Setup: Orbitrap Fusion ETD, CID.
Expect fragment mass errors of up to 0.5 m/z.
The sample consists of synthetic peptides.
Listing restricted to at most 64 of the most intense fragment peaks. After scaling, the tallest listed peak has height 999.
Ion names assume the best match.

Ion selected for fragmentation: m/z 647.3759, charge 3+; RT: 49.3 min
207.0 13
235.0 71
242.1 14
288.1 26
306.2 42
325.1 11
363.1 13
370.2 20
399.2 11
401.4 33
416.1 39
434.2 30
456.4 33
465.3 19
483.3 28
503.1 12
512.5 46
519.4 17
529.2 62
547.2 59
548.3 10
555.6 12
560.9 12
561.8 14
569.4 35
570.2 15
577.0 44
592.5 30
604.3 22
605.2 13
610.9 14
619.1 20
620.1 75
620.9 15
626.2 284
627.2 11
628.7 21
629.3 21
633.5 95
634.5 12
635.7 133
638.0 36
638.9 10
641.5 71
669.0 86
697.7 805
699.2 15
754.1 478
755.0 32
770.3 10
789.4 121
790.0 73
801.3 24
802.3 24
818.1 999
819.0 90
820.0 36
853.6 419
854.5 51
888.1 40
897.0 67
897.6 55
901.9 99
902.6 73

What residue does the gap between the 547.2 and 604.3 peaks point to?
The separation is 57.1, consistent with glycine (G) at residue mass 57.0.

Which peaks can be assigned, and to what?
577.0  y10²⁺
633.5  y11²⁺
669.0  y12²⁺
697.7  y13²⁺
754.1  y14²⁺
789.4  y15²⁺
818.1  y16²⁺
853.6  y17²⁺
897.0  y18²⁺
235.0  b2
306.2  b3
434.2  b5
547.2  b6
604.3  b7
416.1  b5-H2O
529.2  b6-H2O
548.3  b6 13C

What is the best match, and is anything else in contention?
M[Oxidation]SAGALGALQLPGVLTRLR (confident)

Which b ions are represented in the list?
b2, b3, b5, b6 and b7.

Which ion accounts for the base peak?
m/z 818.1, ion y16²⁺, the last 16 residues (GALGALQLPGVLTRLR), charge 2+.